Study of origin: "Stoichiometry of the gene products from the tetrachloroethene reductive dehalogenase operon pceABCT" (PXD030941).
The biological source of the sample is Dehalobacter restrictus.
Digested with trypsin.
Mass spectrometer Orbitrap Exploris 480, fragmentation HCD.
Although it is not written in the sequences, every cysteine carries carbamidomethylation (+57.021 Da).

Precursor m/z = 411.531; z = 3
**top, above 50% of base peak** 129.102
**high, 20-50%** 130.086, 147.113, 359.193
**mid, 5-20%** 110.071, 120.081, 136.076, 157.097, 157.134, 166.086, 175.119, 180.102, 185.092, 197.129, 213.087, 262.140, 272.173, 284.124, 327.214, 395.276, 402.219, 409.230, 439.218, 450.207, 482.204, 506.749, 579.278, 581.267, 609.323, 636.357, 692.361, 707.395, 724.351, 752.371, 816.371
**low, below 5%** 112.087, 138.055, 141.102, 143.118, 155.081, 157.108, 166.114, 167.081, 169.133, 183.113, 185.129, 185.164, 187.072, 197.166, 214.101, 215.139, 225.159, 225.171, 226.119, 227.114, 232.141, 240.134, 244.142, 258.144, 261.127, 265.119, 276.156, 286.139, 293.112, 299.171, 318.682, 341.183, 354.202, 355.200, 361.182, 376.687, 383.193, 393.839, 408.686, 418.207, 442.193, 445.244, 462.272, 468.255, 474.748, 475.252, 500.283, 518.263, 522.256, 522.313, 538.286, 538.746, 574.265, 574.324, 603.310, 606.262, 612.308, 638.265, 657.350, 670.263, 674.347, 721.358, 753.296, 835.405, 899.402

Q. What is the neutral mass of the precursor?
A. Result 1231.571 Da; calc: (m/z − 1.00728) × 3.

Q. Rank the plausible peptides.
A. {"GVIM[+15.9949]GM[+15.9949]HNVDK": "confident, 99%"}

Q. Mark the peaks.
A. H immonium = 110.07, a2 = 129.10, y1-17 = 130.09, y1 = 147.11, b2 = 157.10, y2 = 262.14, y7-64(2+) = 376.69, y7(2+) = 408.69, y8-64(2+) = 450.21, y4 = 475.25, y8(2+) = 482.20, y9-64(2+) = 506.75, y9(2+) = 538.75, y10-18(2+) = 579.28, y5 = 612.31, y7-64 = 752.37, y7 = 816.37, y8-64 = 899.40
Likely also present: KLGYPDK (2+, m/z 410.73): y3 = 359.19, b4 = 462.27, y4 = 522.26, b6 = 674.35, y6 = 692.36